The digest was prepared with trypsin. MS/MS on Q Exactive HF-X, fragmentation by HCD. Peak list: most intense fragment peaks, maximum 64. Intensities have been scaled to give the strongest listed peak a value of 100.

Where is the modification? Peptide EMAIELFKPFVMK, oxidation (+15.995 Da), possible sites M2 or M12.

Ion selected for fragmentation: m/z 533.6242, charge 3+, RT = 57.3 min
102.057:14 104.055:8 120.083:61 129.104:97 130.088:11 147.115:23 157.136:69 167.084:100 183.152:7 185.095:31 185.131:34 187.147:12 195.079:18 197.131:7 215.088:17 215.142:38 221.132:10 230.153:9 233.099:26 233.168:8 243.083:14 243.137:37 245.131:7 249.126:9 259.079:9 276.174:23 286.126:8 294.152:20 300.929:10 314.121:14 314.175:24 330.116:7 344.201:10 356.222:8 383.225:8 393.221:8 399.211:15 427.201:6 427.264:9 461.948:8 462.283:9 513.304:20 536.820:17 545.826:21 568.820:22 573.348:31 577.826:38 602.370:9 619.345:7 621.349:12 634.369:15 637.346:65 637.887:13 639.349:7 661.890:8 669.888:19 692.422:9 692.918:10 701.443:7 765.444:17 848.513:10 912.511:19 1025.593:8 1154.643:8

On the basis of y2 at 294.152, y9++ at 577.826 and y5 at 637.346, the site that fits is M12, not M2. Site assignment: M12 (EMAIELFKPFVM[+15.9949]K).

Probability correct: 99%
Peak identities: 147.115 y1, 294.152 y2, 393.221 y3, 637.346 y5, 765.444 y6, 383.225 y6++, 912.511 y7, 1025.593 y8, 513.304 y8++, 1154.643 y9, 577.826 y9++, 634.369 y10++, 669.888 y11++, 129.104 y1-H2O, 130.088 y1-NH3, 230.153 y2-CH4SO, 573.348 y5-CH4SO, 701.443 y6-CH4SO, 848.513 y7-CH4SO, 545.826 y9-CH4SO++, 568.820 y9-H2O++, 602.370 y10-CH4SO++, 637.887 y11-CH4SO++, 243.083 b2-H2O, 314.121 b3-H2O, 102.057 a1, 233.099 a2, 314.175 internal AIE, 344.201 internal PFV, 356.222 internal IEL, 104.055 imm. M, 120.083 imm. F